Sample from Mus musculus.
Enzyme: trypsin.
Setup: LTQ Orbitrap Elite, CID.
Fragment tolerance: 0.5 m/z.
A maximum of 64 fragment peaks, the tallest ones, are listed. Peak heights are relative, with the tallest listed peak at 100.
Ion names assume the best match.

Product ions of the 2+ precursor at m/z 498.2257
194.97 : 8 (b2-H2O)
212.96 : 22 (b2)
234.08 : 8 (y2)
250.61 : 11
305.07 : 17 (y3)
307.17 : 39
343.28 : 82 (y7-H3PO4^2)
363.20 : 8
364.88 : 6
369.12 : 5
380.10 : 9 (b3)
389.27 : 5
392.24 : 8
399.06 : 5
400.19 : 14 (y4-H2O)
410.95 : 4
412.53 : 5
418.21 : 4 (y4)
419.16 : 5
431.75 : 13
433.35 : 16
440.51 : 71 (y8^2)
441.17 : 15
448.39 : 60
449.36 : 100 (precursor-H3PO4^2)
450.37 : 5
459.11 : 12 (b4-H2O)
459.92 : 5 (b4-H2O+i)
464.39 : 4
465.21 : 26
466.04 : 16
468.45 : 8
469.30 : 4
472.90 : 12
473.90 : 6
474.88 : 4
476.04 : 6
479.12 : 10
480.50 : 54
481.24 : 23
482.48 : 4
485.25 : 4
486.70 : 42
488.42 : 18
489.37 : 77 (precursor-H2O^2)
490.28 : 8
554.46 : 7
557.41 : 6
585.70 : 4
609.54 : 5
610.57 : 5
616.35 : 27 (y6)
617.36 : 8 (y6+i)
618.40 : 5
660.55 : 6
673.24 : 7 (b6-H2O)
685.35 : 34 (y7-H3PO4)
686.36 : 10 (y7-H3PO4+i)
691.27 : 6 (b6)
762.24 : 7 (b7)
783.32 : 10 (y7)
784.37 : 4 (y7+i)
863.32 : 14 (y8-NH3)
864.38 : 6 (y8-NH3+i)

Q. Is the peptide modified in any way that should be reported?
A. Yes: phosphorylation on S3.

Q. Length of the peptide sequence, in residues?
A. It contains 9 residues.

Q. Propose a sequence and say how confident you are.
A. DPS[+79.9663]PTLASK
P(correct): 0.99